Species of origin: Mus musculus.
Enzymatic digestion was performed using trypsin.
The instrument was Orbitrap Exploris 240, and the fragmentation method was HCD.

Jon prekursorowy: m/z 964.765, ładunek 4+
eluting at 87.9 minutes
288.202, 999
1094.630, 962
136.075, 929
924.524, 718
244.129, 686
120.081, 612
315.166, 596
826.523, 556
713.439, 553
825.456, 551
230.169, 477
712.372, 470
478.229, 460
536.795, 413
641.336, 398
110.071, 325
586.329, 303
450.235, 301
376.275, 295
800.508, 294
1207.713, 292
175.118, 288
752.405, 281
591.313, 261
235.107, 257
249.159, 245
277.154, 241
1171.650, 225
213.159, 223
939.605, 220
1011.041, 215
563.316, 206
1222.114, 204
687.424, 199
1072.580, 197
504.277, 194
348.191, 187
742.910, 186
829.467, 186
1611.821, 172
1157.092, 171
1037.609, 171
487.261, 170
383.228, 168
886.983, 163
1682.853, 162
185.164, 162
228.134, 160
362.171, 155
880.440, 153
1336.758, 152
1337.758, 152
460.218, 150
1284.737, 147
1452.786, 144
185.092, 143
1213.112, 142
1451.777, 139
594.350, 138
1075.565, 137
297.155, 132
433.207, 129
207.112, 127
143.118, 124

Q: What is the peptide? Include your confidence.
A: SGVAYIVAPSGSTADK(+229.16)VVIEAC(+57.02)DELGIVLAHTDLR 99%

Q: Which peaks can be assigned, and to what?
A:
imm. H 110.071
imm. Y 136.075
y1 175.118
internal-PS 185.092
internal-IV-28 185.164
internal-AY-28 207.112
internal-IV 213.159
internal-GVA 228.134
intact tag 230.169
internal-AY 235.107
b3 244.129
internal-YI-28 249.159
internal-YI 277.154
y2 288.202
b4-18 297.155
b4 315.166
internal-AYI 348.191
a5 450.235
b5-18 460.218
b5 478.229
y4 504.277
a6 563.316
b6 591.313
y5 641.336
y6 712.372
y7 825.456
y8 924.524
y9 1037.609
y10 1094.630
y11 1207.713
y12 1336.758
y12 13C 1337.758
y13 1451.777
y13 13C 1452.786
y14 1611.821
y15 1682.853

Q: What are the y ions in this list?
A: y1, y2, y4, y5, y6, y7, y8, y9, y10, y11, y12, y13, y14 and y15.